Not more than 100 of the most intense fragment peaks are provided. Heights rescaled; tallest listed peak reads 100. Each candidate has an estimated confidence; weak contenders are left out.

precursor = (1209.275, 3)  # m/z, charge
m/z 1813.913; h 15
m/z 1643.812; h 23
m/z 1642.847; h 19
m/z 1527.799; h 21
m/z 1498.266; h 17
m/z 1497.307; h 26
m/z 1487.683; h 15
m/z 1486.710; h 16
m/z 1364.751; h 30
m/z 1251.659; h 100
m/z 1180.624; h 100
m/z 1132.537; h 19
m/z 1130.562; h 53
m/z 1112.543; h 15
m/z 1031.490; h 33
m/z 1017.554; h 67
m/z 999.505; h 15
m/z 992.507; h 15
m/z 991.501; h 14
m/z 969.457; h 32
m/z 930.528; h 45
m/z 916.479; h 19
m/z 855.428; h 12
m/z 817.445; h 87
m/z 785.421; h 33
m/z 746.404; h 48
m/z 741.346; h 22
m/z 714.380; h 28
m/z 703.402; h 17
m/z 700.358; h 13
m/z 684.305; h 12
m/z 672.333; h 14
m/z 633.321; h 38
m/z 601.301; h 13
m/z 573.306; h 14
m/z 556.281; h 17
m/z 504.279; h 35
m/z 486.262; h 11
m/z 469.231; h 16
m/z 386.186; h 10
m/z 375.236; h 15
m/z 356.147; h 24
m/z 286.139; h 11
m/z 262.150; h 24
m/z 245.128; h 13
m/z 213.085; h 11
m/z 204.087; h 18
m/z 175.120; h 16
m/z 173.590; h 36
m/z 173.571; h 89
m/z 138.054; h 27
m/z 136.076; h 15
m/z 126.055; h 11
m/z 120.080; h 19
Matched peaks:
- 175.120: y1+ +R
- 262.150: y2+ +S
- 375.236: y3+ +I
- 504.279: y4+ +E
- 633.321: y5+ +E
- 746.404: y6+ +L
- 817.445: y7+ +A
- 930.528: y8+ +I
- 1017.554: y9+ +S
- 1180.624: y10+ +Y
- 1251.659: y11+ +A
- 1364.751: y12+ +L
- 1527.799: y13+ +Y
- 1642.847: y14+ +D
- 601.301: b6+
- 714.380: b7+ +L
- 785.421: b8+ +A
- 916.479: b9+ +M
- 1031.490: b10+ +D
- 1130.562: b11+ +V
- 245.128: y2-NH3+
- 486.262: y4-H2O+
- 1112.543: b11-H2O+
- 573.306: a6+
- 286.139: int GLD
- 356.147: int PEE
- 469.231: int PEEL
- 136.076: Imm-Y
Proposed peptide: MGELGLLAMDVPEELSGAGLDYLAYSIALEEISR (prob. 0.99)
Calculated mass: 3624.7943 Da
Intensity explained: 64%
Backbone bonds with an ion: 20 of 33
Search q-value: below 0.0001
Source protein: Short-chain specific acyl-CoA dehydrogenase, mitochondrial (Acads, Q07417)
Stretches of unproven order: M1-L6, P12-L20

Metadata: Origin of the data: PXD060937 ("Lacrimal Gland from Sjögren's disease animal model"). Organism: Mus musculus. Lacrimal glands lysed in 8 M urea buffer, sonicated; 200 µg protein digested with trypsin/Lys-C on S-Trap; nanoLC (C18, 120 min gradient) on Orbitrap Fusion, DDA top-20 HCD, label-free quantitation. Experimental condition: material: lacrimal gland; strain: NOR/LtJ (NOD-derived); health: Sjögren's disease model (dry eye); time: 38 weeks of age; extract: urea lysate, S-Trap tryptic digest. Cleaved with trypsin. MS2 spectra: HCD, acquired on Orbitrap Fusion ETD.